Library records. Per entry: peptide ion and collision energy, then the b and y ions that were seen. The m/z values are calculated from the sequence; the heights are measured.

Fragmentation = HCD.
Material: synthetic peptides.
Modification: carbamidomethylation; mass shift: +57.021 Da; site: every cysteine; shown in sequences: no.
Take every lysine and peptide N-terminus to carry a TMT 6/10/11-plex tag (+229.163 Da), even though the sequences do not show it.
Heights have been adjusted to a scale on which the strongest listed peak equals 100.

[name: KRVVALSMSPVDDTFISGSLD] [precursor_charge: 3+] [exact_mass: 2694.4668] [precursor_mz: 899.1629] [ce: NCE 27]
#m/z;intensity %;Annotation
247.129;26;y2
391.182;5;y4
478.214;21;y5
591.298;8;y6
672.434;13;b8 2+
715.950;26;b9 2+
814.010;23;b11 2+
871.524;18;b12 2+
929.037;23;b13 2+
979.561;56;b14 2+
1053.095;100;b15 2+
1109.637;59;b16 2+
1153.153;18;b17 2+
1181.664;13;b18 2+
1225.180;18;b19 2+
END

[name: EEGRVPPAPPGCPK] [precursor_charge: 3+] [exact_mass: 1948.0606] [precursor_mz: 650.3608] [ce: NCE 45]
#m/z;intensity %;Annotation
237.168;3;y2 2+
351.193;41;b4 2+
359.213;19;b1
376.276;23;y1
394.220;10;y5 2+
400.727;3;b5 2+
442.747;21;y6 2+
449.253;11;b6 2+
473.328;100;y2
488.255;20;b2
497.780;11;b7 2+
533.298;7;b8 2+
545.277;16;b3
575.318;3;y9 2+
581.825;5;b9 2+
633.359;12;y3
658.862;2;b11 2+
690.381;27;y4
701.378;22;b4
787.433;40;y5
800.446;5;b5
884.486;28;y6
897.499;6;b6
955.523;3;y7
994.552;5;b7
1052.576;1;y8
1065.589;7;b8
1149.629;3;y9
1316.716;2;b11
END

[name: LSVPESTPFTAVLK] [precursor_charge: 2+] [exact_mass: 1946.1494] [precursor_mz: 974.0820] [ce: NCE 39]
#m/z;intensity %;Annotation
343.254;34;b1
376.276;38;y1
430.286;100;b2
489.360;32;y2
529.355;57;b3
588.428;15;y3
626.407;1;b4
659.465;11;y4
755.450;7;b5
760.513;8;y5
842.482;6;b6
907.581;2;y6
943.530;10;b7
1004.634;18;y7
1105.682;2;y8
1192.714;3;y9
1418.809;7;y11
END

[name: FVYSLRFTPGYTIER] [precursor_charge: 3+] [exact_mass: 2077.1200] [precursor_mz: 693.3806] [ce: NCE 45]
#m/z;intensity %;Annotation
175.119;100;y1
304.162;7;y2
377.239;57;b1
417.246;7;y3
418.219;2;y7 2+
476.307;50;b2
498.297;9;b6 2+
518.293;8;y4
622.355;7;b8 2+
639.370;39;b3
681.357;5;y5
699.393;18;b10 2+
726.402;39;b4
738.378;16;y6
780.924;4;b11 2+
831.448;2;b12 2+
835.431;41;y7
839.486;12;b5
936.479;8;y8
1083.547;15;y9
END

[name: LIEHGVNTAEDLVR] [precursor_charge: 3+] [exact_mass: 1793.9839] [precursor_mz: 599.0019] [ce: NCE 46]
#m/z;intensity %;Annotation
175.119;30;y1
274.187;5;y2
343.254;49;b1
361.724;39;b4 2+
387.271;24;y3
390.234;17;b5 2+
439.768;1;b6 2+
456.338;42;b2
496.790;2;b7 2+
502.298;8;y4
585.381;100;b3
631.341;5;y5
702.378;6;y6
722.440;3;b4
779.461;3;b5
803.426;4;y7
917.469;5;y8
1016.537;1;y9
1073.559;2;y10
END

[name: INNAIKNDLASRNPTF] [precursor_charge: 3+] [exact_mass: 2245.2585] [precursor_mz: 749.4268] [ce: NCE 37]
#m/z;intensity %;Annotation
166.086;4;y1
267.134;11;y2
343.254;33;b1
364.187;21;y3
457.297;16;b2
478.230;5;y4
556.863;20;b6 2+
571.340;26;b3
613.885;13;b7 2+
634.331;4;y5
642.377;31;b4
671.398;100;b8 2+
721.363;9;y6
727.940;23;b9 2+
746.409;11;y11 2+
755.461;18;b5
763.459;22;b10 2+
792.400;13;y7
802.952;6;y12 2+
806.975;14;b11 2+
838.470;7;y13 2+
885.025;3;b12 2+
895.492;5;y14 2+
905.484;52;y8
942.047;4;b13 2+
952.513;22;y15 2+
1020.511;8;y9
1134.554;9;y10
1491.812;4;y11
END